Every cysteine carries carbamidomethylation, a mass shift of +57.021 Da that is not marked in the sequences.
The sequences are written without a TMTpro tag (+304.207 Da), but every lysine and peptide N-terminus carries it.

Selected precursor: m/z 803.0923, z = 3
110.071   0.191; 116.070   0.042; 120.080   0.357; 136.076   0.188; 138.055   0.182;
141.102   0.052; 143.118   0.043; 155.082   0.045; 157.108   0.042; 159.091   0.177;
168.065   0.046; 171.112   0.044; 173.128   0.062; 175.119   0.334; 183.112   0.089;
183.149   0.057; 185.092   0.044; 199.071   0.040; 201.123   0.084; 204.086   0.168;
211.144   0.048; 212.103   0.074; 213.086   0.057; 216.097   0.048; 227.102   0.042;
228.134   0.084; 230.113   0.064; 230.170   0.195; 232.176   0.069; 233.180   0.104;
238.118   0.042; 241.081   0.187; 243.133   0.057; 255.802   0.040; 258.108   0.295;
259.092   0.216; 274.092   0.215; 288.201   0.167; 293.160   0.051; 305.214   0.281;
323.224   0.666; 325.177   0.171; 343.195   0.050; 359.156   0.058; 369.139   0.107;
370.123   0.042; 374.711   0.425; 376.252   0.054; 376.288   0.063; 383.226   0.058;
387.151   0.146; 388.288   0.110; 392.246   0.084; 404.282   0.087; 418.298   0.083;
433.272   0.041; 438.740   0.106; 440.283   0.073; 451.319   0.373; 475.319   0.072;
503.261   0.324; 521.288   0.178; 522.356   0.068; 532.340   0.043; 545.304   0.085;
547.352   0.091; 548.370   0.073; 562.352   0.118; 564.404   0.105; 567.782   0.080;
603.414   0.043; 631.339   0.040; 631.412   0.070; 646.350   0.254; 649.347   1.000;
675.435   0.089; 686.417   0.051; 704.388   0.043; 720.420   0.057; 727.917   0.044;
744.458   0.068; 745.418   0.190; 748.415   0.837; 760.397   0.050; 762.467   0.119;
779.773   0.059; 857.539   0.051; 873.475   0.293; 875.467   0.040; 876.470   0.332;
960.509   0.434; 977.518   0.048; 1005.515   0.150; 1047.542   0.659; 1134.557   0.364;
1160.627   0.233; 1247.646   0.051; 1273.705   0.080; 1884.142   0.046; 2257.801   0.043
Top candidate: SEQVQEELLSSQVTQELR
Certainty: near certain
Modified residues: only the fixed ones
Molecular formula: C95[13C]7H172N26[15N]2O38
Monoisotopic mass: 2406.2563 Da
Share of listed intensity explained: 45%
Cleavages seen: 16 of 17
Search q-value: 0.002
Organism: Homo sapiens
Termini: one end was not made by the enzyme
Order not shown by the fragments: Q15-E16
Fragment ions: 157.108 is y1-H2O | 175.119 is y1 | 288.201 is y2 | 305.214 is intact tag | 359.156 is int. TQE | 369.139 is int. QEE-H2O | 387.151 is int. QEE | 392.246 is b1 | 521.288 is b2 | 545.304 is y4 | 631.339 is b3-H2O | 646.350 is y5 | 649.347 is b3 | 720.420 is a4 | 745.418 is y6 | 748.415 is b4 | 873.475 is y7 | 876.470 is b5 | 960.509 is y8 | 977.518 is a6 | 1005.515 is b6 | 1047.542 is y9 | 1134.557 is b7 | 1160.627 is y10 | 1247.646 is b8 | 1273.705 is y11

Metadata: The sample under study is from Homo sapiens. The digest was prepared with trypsin. Run on Orbitrap Exploris 480, fragmented with HCD.